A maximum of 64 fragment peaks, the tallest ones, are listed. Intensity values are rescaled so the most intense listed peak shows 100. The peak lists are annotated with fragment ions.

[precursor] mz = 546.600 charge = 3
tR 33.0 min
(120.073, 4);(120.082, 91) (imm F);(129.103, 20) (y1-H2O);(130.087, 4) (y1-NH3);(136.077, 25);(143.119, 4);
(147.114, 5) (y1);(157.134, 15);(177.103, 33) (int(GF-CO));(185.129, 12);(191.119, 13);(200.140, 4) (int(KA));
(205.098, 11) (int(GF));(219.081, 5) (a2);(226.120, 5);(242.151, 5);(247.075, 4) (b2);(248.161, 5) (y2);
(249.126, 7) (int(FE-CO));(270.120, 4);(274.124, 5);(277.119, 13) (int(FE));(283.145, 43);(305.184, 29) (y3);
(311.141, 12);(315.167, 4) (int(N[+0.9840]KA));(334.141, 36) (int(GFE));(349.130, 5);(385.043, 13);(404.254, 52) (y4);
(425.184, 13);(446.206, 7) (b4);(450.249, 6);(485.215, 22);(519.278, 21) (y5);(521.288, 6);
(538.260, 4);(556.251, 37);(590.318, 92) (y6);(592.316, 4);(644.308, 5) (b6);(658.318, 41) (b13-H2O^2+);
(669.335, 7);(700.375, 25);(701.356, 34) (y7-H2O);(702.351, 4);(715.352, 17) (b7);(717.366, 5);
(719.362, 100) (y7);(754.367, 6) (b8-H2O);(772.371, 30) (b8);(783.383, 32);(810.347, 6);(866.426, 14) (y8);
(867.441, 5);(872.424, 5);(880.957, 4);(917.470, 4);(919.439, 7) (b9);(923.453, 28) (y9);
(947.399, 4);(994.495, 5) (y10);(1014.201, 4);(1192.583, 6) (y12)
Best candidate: MN[+0.9840]KAPTAGFEADVGTK, probability 0.90
Modified residues: deamidation on N2
Protein match: CMP-N-acetylneuraminate-beta-galactosamide-alpha-2,3-sialyltransferase 1 (ST3GAL1, Q11201)
Position in protein: 169-184

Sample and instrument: The sample is from Homo sapiens. Digestion: trypsin. MS2 fragmentation method: HCD.